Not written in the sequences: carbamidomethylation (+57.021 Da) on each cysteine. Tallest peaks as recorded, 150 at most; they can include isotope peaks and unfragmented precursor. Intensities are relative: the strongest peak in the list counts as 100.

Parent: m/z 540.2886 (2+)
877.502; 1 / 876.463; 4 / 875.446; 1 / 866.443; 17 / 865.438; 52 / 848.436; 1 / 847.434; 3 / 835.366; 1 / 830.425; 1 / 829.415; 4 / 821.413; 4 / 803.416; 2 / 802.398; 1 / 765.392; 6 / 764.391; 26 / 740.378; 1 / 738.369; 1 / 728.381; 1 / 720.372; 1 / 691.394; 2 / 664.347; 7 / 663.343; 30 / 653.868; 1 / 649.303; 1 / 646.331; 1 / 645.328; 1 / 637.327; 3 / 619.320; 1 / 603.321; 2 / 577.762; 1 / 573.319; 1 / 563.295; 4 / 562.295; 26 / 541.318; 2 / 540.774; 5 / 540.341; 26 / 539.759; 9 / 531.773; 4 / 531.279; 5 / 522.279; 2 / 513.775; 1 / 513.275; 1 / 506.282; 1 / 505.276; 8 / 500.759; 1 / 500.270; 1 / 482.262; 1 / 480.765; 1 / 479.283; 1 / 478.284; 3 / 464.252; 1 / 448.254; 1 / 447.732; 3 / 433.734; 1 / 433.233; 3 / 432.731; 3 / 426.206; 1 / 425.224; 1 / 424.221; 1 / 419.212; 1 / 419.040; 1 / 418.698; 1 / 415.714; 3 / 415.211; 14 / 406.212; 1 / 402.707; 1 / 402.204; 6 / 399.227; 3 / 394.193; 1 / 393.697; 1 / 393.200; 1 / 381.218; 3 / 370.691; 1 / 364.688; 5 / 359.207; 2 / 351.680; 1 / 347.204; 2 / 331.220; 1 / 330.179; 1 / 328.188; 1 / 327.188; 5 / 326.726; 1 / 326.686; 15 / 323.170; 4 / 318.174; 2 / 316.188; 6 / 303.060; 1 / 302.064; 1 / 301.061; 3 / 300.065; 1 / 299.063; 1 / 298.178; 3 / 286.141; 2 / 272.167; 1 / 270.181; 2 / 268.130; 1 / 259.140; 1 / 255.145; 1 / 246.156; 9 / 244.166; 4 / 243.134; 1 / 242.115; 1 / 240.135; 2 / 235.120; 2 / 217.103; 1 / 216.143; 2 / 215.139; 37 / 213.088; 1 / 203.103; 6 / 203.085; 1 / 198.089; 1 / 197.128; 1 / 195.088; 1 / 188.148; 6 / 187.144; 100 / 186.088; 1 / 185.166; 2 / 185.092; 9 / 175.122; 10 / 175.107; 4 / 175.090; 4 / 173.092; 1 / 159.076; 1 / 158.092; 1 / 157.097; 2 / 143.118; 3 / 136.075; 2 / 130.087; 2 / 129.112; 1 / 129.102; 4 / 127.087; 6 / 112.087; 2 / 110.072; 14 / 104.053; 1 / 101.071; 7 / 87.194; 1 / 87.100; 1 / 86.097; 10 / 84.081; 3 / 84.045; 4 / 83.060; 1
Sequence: TLTTTGGTATR
Posterior probability: 0.99
Runners-up: -
Precursor error: +0.7 ppm; Explained intensity: 61%; Bonds covered: 8 of 10; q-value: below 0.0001; Protein: Penicillin-binding protein transpeptidase domain-containing protein (FRAAL5852, Q0RDI5); Location: 41-51; Species: Frankia alni; Residues whose order the peaks leave open: T1-L2, A9-T10
Peaks accounted for: 187.144 -> a2, 865.438 -> y9, 215.139 -> b2, 663.343 -> y7, 764.391 -> y8, 562.295 -> y6, 866.443 -> y9 13C, 86.097 -> immonium L/I, 175.122 -> y1, 185.092 -> internal TT-H2O, 505.276 -> y5, 664.347 -> y7 13C, 203.103 -> internal TT, 316.188 -> b3, 188.148 -> a2 13C, 765.392 -> y8 13C, 531.279 -> prec-H2O++, 563.295 -> y6 13C, 175.107 -> internal TT-CO, 323.170 -> y7-H2O++, 531.773 -> prec-NH3++, 847.434 -> y9-H2O, 298.178 -> b3-H2O, 399.227 -> b4-H2O, 112.087 -> immonium R-NH3, 216.143 -> b2 13C, 347.204 -> y3, 424.221 -> y9-H2O++, 848.436 -> y9-H2O 13C, 159.076 -> internal TG, 87.100 -> immonium L/I 13C, 173.092 -> internal TA, 480.765 -> y10-H2O++, 158.092 -> y1-NH3, 448.254 -> y4, 259.140 -> y2-NH3, 330.179 -> y3-NH3, 500.270 -> b5-H2O, 506.282 -> y5 13C, 645.328 -> y7-H2O, 197.128 -> b2-H2O

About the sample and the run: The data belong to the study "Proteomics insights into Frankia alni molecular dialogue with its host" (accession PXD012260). Taxon: Frankia alni ACN14a. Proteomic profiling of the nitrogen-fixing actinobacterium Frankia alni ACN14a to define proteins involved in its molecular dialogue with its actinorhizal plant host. Sample details: strain: ACN14a. Enzyme: trypsin. Run on Q Exactive.